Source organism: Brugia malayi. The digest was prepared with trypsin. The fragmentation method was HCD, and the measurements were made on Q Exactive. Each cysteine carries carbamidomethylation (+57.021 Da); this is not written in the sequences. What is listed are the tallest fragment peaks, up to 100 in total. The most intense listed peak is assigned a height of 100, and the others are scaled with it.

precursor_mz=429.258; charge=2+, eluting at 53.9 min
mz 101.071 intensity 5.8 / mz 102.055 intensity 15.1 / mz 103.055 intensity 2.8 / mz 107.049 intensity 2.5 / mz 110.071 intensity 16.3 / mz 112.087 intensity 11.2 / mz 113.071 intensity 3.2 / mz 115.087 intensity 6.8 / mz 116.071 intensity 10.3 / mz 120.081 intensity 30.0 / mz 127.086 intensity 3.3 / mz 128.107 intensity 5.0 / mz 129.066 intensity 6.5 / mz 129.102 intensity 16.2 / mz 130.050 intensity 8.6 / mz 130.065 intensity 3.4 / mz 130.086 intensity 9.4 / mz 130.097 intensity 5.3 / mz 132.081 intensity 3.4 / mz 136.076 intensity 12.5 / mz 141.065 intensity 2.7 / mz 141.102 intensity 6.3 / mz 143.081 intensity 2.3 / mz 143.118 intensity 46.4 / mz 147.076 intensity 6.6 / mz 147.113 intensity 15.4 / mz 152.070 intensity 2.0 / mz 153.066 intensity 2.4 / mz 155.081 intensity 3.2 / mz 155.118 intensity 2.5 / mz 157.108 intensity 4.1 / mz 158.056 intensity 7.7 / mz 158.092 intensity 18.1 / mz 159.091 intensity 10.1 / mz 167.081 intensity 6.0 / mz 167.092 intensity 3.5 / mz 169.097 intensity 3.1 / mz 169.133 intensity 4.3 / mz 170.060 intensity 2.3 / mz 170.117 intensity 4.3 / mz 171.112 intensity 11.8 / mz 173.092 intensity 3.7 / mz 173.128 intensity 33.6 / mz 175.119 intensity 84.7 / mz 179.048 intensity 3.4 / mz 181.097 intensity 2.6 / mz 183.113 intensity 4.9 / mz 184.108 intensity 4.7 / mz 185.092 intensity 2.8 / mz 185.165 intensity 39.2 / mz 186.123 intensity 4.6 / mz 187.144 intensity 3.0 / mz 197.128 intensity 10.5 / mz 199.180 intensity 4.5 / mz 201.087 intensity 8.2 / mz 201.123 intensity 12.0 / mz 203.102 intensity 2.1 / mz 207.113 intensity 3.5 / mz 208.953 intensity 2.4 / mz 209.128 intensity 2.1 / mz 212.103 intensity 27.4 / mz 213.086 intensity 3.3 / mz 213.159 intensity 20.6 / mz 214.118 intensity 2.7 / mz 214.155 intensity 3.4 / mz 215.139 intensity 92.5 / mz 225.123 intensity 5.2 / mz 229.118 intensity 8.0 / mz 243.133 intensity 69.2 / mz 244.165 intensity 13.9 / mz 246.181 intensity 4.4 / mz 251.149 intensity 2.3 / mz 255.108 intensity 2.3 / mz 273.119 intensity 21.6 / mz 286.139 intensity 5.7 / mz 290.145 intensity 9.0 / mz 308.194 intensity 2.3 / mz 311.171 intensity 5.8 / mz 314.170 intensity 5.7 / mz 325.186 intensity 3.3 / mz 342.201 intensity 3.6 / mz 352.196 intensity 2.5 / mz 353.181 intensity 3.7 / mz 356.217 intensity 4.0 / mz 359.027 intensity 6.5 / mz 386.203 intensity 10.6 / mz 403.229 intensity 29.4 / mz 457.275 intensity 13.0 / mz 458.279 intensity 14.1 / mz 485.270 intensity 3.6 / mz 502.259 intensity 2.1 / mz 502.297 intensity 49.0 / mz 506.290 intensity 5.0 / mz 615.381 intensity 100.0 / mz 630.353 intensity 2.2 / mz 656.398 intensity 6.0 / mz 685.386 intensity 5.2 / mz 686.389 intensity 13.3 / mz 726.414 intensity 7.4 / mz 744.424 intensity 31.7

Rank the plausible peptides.
IEIVIDR (0.95); else LELVIDR (0.05)
These differ only by I and L, which have the same mass.

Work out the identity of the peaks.
* 615.381 = y5
* 215.139 = a2
* 175.119 = y1
* 243.133 = b2
* 502.297 = y4
* 185.165 = internal IV-CO
* 744.424 = y6
* 403.229 = y3
* 273.119 = y2-NH3
* 213.159 = internal IV
* 158.092 = y1-NH3
* 102.055 = imm E
* 201.123 = internal ID-CO
* 112.087 = imm R-NH3
* 386.203 = y3-NH3
* 290.145 = y2
* 229.118 = internal ID
* 726.414 = y6-H2O
* 225.123 = b2-H2O
* 157.108 = y1-H2O
* 356.217 = b3
* 485.270 = y4-NH3
* 342.201 = internal EIV
* 308.194 = y5^2

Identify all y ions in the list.
y1, y2, y3, y4, y5 and y6.

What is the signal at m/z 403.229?
mz=403.229; ion=y3; description=the last 3 residues (IDR), charge 1+

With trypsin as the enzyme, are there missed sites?
No.